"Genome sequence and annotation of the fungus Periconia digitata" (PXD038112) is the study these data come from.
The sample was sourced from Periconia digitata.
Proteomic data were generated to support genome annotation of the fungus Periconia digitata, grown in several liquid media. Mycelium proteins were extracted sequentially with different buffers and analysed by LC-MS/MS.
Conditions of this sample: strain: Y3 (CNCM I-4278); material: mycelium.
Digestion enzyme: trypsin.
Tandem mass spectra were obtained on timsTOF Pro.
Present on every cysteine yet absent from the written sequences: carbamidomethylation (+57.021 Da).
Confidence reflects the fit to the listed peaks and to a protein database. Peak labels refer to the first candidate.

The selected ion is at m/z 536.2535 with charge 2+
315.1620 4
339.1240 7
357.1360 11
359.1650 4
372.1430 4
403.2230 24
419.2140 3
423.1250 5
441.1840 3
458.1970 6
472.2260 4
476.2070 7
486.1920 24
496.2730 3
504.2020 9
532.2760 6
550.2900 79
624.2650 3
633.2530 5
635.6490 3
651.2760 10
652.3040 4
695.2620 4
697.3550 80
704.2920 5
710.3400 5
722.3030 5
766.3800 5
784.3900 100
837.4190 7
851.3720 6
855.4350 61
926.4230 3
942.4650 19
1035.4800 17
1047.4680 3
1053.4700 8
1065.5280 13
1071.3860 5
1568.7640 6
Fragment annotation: 315.1620 [y(3)-NH3] | 357.1360 [b(4)-H2O] | 403.2230 [y(4)] | 419.2140 [y(8)-H2O 2+] | 504.2020 [b(5)-H2O] | 550.2900 [y(5)] | 651.2760 [b(6)-H2O] | 697.3550 [y(6)] | 722.3030 [b(7)-H2O] | 766.3800 [y(7)-H2O] | 784.3900 [y(7)] | 837.4190 [y(8)-H2O] | 855.4350 [y(8)] | 942.4650 [y(9)]
Hits:
  ESASFFAQGK	0.99
Modified residues: none
Chemical formula: C48H70N12O16
Calculated mass: 1070.5033 Da
Mass error: -10.1 ppm
Share of listed intensity explained: 72%
Bonds covered: 6 of 9
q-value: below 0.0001
Protein match: Uncharacterized protein (PDIGIT_LOCUS11262, A0A9W4XXM9)
Residues: 153-162
Residues whose order the peaks leave open: A7-K10